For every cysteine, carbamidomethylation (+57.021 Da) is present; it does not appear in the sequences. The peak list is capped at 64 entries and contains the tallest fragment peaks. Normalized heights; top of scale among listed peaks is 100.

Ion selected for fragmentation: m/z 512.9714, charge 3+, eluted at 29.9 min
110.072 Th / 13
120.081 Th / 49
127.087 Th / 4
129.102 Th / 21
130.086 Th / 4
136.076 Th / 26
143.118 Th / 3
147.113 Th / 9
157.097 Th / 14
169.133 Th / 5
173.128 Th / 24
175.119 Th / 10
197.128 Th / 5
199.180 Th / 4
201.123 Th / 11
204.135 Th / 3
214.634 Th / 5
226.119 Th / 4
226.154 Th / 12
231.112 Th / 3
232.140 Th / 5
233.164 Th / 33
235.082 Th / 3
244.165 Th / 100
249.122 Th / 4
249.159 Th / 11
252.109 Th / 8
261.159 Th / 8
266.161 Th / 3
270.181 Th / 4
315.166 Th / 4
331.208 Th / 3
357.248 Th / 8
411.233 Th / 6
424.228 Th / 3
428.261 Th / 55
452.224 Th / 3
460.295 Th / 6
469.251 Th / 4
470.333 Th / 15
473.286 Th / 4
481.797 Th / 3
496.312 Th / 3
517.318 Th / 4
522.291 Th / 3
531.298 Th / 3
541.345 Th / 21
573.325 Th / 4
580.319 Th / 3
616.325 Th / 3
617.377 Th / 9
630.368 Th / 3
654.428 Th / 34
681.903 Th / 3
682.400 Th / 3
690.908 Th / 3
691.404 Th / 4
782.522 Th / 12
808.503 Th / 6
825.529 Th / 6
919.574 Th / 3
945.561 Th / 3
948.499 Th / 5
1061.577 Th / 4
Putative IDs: {"(+43.01)-IFTVNHKLLPVGR": 0.99}
Share of listed intensity explained: 53%; Bond coverage: 11 of 12; Protein: Complement C3 (C3, P01024); Location: 149-161; Species: Homo sapiens; Neutral mass: 1535.892 Da; Order taken from the database: T3-V4
Peaks accounted for: H immonium (110.072) | F immonium (120.081) | a1 (129.102) | b1 (157.097) | internal PV-CO (169.133) | internal TV-CO (173.128) | y1 (175.119) | internal PV (197.128) | internal TV (201.123) | y4(2+) (214.634) | internal FT-H2O (231.112) | y2 (232.140) | internal FT (249.122) | internal NH (252.109) | internal HK (266.161) | internal TVN (315.166) | y3 (331.208) | y4-NH3 (411.233) | y4 (428.261) | internal TVNH (452.224) | y8(2+) (460.295) | y9(2+) (517.318) | y5 (541.345) | y11(2+) (617.377) | y6 (654.428) | b12(2+) (681.903) | y12-NH3(2+) (682.400) | y12(2+) (690.908) | y12(2+) iso1 (691.404) | y7 (782.522) | y8 (919.574)

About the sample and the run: Sample organism: Homo sapiens. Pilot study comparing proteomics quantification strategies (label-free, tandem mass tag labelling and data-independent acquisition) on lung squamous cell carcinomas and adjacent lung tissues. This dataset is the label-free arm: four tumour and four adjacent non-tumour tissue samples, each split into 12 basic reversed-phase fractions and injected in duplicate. Conditions of this sample: material: lung tissue; clinical group: lung squamous cell carcinoma tumor; method: label-free LC-MS/MS, Q Exactive, basic reversed-phase fractionation; fraction: bRPLC fraction 08. The protease used was trypsin. Fragmentation: HCD.